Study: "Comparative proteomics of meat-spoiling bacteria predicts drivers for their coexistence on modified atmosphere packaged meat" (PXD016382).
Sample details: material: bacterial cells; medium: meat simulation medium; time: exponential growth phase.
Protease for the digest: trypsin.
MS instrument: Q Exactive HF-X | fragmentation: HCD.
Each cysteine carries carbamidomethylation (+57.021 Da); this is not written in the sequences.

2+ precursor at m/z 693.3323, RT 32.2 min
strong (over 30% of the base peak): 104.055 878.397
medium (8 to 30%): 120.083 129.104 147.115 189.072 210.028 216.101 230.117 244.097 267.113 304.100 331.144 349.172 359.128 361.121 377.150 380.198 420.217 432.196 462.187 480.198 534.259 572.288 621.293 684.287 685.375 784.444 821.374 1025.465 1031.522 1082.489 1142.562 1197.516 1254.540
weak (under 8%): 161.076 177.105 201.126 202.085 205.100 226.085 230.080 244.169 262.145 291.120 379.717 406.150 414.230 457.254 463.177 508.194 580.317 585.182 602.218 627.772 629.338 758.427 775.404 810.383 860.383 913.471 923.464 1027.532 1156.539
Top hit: NEDNEVIDRAPN
Chance of being right: 99%
Other possibilities: none
Monoisotopic mass: 1384.6219 Da
Precursor mass error: +20.3 ppm
Explained intensity: 20%
Bond coverage: 7 of 11
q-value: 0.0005
From protein: Collagenase-like protease (yrrO, A0A1D2LTC6)
Position in protein: 377-388
Peptide ends: one end was not made by the enzyme
Peak annotations: 216.101 -> a2, 226.085 -> b2-18, 230.117 -> y2, 244.097 -> b2, 359.128 -> b3, 457.254 -> y4, 572.288 -> y5, 585.182 -> b5-17, 602.218 -> b5, 685.375 -> y6, 784.444 -> y7, 1027.532 -> y9, 1142.562 -> y10, 1156.539 -> b10